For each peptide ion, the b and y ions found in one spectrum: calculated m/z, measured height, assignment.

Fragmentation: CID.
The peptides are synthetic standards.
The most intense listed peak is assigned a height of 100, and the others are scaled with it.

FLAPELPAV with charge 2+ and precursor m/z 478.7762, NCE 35
189.123; 3.0 y2
261.160; 13.0 b2
286.176; 89.0 y3
332.197; 29.0 b3
399.260; 10.0 y4
429.250; 12.0 b4
528.303; 1.0 y5
558.292; 8.0 b5
625.356; 37.0 y6
671.376; 100.0 b6
696.393; 7.0 y7
768.429; 3.0 b7
839.466; 31.0 b8

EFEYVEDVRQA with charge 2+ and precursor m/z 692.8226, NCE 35
218.114; 4.0 y2
277.118; 4.0 b2
359.180; 2.0 y6(2+)
374.215; 44.0 y3
406.161; 9.0 b3
473.283; 23.0 y4
490.246; 6.0 y8(2+)
554.767; 11.0 y9(2+)
569.224; 14.0 b4
584.269; 12.0 b9(2+)
588.310; 39.0 y5
628.301; 18.0 y10(2+)
648.299; 84.0 b10(2+)
668.293; 35.0 b5
717.353; 100.0 y6
797.335; 13.0 b6
816.421; 49.0 y7
912.362; 11.0 b7
979.484; 28.0 y8
1011.431; 25.0 b8
1108.527; 17.0 y9
1167.532; 25.0 b9
1255.595; 4.0 y10

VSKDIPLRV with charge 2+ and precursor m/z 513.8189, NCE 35
187.108; 2.0 b2
215.618; 2.0 b4(2+)
274.187; 3.0 y2
299.208; 2.0 y5(2+)
315.203; 6.0 b3
377.229; 1.0 b7(2+)
387.271; 3.0 y3
420.769; 93.0 y7(2+)
430.230; 28.0 b4
455.279; 43.0 b8(2+)
464.285; 99.0 y8(2+)
484.324; 100.0 y4
543.314; 32.0 b5
597.408; 48.0 y5
712.435; 80.0 y6
753.451; 2.0 b7
840.530; 12.0 y7
909.552; 2.0 b8
927.562; 3.0 y8

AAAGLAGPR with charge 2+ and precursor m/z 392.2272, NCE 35
143.081; 18.0 b2
175.119; 1.0 y1
214.119; 11.0 b3
257.161; 1.0 y5(2+)
271.140; 7.0 b4
272.172; 9.0 y2
321.190; 38.0 y7(2+)
329.193; 100.0 y3
356.709; 20.0 y8(2+)
384.224; 71.0 b5
400.230; 98.0 y4
455.261; 86.0 b6
512.283; 6.0 b7
513.314; 15.0 y5
570.336; 33.0 y6
641.373; 59.0 y7

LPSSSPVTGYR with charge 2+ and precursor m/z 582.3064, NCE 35
211.144; 4.0 b2
298.176; 3.0 b3
346.690; 4.0 y6(2+)
385.208; 2.0 b4
390.206; 2.0 y7(2+)
395.204; 3.0 y3
472.240; 21.0 b5
496.251; 5.0 y4
525.764; 100.0 y10(2+)
569.293; 1.0 b6
595.320; 3.0 y5
668.361; 2.0 b7
692.373; 37.0 y6
779.405; 12.0 y7
866.437; 12.0 y8
953.469; 29.0 y9
1050.521; 3.0 y10

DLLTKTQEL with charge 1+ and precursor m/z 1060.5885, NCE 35
342.202; 7.0 b3
443.250; 34.0 b4
490.251; 3.0 y4
571.345; 16.0 b5
618.346; 32.0 y5
672.393; 48.0 b6
719.393; 46.0 y6
800.451; 48.0 b7
832.477; 22.0 y7
929.494; 100.0 b8
945.562; 39.0 y8

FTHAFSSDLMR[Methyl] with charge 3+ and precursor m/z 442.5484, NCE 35
189.135; 11.0 y1
217.133; 11.0 y3(2+)
229.113; 4.0 b4(2+)
249.123; 2.0 b2
274.647; 9.0 y4(2+)
302.648; 9.0 b5(2+)
318.163; 14.0 y5(2+)
320.175; 64.0 y2
346.164; 6.0 b6(2+)
361.679; 7.0 y6(2+)
386.182; 5.0 b3
389.680; 11.0 b7(2+)
433.259; 100.0 y3
435.213; 4.0 y7(2+)
457.219; 5.0 b4
470.731; 3.0 y8(2+)
503.735; 14.0 b9(2+)
539.261; 5.0 y9(2+)
548.286; 43.0 y4
569.255; 3.0 b10(2+)
589.785; 5.0 y10(2+)
604.288; 11.0 b5
635.318; 24.0 y5
691.320; 14.0 b6
722.350; 6.0 y6
778.352; 5.0 b7
893.379; 11.0 b8

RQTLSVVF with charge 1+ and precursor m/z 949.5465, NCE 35
285.167; 3.0 b2
386.215; 4.0 b3
499.299; 4.0 b4
586.331; 11.0 b5
685.399; 30.0 b6
784.468; 100.0 b7
793.445; 1.0 y7

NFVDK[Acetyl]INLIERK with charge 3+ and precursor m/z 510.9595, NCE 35
216.632; 2.0 y3(2+)
262.119; 9.0 b2
361.187; 4.0 b3
443.279; 1.0 y7(2+)
493.769; 2.0 b8(2+)
528.332; 2.0 y8(2+)
585.846; 26.0 y9(2+)
635.380; 100.0 y10(2+)
708.914; 5.0 y11(2+)

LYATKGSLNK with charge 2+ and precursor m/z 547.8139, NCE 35
261.156; 6.0 y2
277.155; 31.0 b2
317.682; 1.0 b6(2+)
323.698; 3.0 y6(2+)
348.192; 10.0 b3
374.240; 6.0 y3
409.740; 59.0 y8(2+)
449.239; 7.0 b4
461.272; 6.0 y4
474.761; 2.0 b9(2+)
491.272; 68.0 y9(2+)
518.293; 48.0 y5
577.334; 3.0 b5
634.356; 3.0 b6
646.388; 22.0 y6
721.388; 3.0 b7
747.436; 40.0 y7
818.473; 100.0 y8
834.472; 7.0 b8
948.515; 12.0 b9
981.536; 5.0 y9

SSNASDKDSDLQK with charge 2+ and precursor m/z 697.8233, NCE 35
289.114; 12.5 b3
360.151; 25.0 b4
388.255; 62.5 y3
417.222; 12.5 y7(2+)
446.686; 6.2 b9(2+)
447.183; 12.5 b5
503.282; 12.5 y4
504.199; 6.2 b10(2+)
518.251; 12.5 y9(2+)
553.770; 31.2 y10(2+)
560.741; 18.8 b11(2+)
562.210; 12.5 b6
590.314; 81.2 y5
610.791; 56.2 y11(2+)
624.771; 12.5 b12(2+)
654.307; 31.2 y12(2+)
705.341; 12.5 y6
805.332; 62.5 b8
833.436; 75.0 y7
892.364; 12.5 b9
948.463; 31.2 y8
1007.391; 100.0 b10
1035.495; 75.0 y9
1106.532; 25.0 y10
1120.475; 31.2 b11
1220.575; 18.8 y11
1248.534; 50.0 b12

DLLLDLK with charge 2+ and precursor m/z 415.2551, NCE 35
229.118; 40.0 b2
260.197; 8.0 y2
342.202; 21.0 b3
375.224; 7.0 y3
455.286; 4.0 b4
488.308; 44.0 y4
570.313; 6.0 b5
601.392; 100.0 y5

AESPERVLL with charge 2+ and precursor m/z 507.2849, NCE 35
201.087; 16.0 b2
245.186; 7.0 y2
288.119; 12.0 b3
363.729; 10.0 y6(2+)
385.172; 4.0 b4
407.245; 43.0 y7(2+)
441.738; 100.0 b8(2+)
500.355; 3.0 y4
629.398; 1.0 y5
670.315; 4.0 b6
726.451; 27.0 y6
769.384; 13.0 b7
813.483; 35.0 y7
882.468; 19.0 b8

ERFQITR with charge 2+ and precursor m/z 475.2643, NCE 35
175.119; 10.0 y1
259.158; 4.0 y4(2+)
276.167; 11.0 y2
286.151; 5.0 b2
332.692; 1.0 y5(2+)
388.208; 3.0 b6(2+)
389.251; 10.0 y3
410.743; 100.0 y6(2+)
433.219; 2.0 b3
517.309; 7.0 y4
561.278; 4.0 b4
664.378; 25.0 y5
674.362; 11.0 b5
775.410; 12.0 b6